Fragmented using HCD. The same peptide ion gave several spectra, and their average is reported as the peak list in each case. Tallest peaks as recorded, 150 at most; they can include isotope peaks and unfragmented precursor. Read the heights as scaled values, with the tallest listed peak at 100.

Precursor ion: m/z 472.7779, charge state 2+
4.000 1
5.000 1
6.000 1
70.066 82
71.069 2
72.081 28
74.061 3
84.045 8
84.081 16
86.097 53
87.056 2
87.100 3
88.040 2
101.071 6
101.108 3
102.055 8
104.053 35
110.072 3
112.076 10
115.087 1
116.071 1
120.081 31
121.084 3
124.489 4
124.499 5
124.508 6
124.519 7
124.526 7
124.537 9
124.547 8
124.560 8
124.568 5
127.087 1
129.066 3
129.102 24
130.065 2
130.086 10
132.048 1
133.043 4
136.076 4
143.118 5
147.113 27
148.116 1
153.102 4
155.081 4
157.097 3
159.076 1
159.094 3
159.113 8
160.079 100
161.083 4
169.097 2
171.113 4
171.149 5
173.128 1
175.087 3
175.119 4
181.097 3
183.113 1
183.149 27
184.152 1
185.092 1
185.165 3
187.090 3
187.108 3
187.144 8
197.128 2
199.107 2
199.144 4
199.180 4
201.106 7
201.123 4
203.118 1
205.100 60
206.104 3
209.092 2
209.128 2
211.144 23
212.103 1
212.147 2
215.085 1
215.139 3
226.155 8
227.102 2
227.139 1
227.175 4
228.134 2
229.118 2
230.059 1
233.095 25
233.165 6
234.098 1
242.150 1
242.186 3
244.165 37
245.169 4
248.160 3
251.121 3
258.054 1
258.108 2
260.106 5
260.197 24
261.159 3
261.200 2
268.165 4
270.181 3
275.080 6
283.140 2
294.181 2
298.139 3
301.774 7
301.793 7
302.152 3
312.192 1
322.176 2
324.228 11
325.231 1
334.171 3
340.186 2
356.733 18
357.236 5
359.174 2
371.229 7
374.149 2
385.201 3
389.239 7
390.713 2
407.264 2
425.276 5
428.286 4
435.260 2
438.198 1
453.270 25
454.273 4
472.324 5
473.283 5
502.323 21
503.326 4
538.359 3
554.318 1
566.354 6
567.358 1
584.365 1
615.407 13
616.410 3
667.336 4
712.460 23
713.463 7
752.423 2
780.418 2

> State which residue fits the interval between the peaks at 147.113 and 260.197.
Difference 113.084, in line with leucine or isoleucine (L/I) (residue mass 113.084).

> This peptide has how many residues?
It contains 8 residues.

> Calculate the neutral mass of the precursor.
943.541 Da; that is (m/z − 1.00728) times 2.

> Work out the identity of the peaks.
70.066 immonium P, 71.069 immonium P M+1, 74.061 immonium T, 84.045 immonium E-H2O, 84.081 immonium K-NH3, 86.097 immonium L/I, 87.100 immonium L/I M+1, 101.108 immonium K, 102.055 immonium E, 104.053 immonium M, 129.102 y1-H2O, 130.086 y1-NH3, 147.113 y1, 148.116 y1 M+1, 205.100 a2, 206.104 a2 M+1, 215.085 b2-H2O, 233.095 b2, 234.098 b2 M+1, 242.186 y2-H2O, 260.197 y2, 261.200 y2 M+1, 294.181 internal-TPL-H2O, 302.152 a3, 312.192 internal-TPL, 324.228 internal-PLL, 325.231 internal-PLL M+1, 356.733 y6^2, 357.236 y6^2 M+1, 371.229 y3-H2O, 389.239 y3, 425.276 internal-TPLL, 453.270 internal-PLLE, 454.273 internal-PLLE M+1, 502.323 y4, 503.326 y4 M+1, 566.354 internal-PLLEL, 567.358 internal-PLLEL M+1, 615.407 y5, 616.410 y5 M+1, 712.460 y6, 713.463 y6 M+1

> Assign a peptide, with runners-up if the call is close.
{"MTPLLELK": 0.99}

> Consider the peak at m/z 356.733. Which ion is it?
The peak at m/z 356.733 comes from y6^2, that is, the last 6 residues (PLLELK), charge 2+.

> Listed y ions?
y1, y2, y3, y4, y5 and y6.

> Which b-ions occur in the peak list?
b2.

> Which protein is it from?
Macrolide export ATP-binding/permease protein MacB (macB, P75831), residues 1 to 8.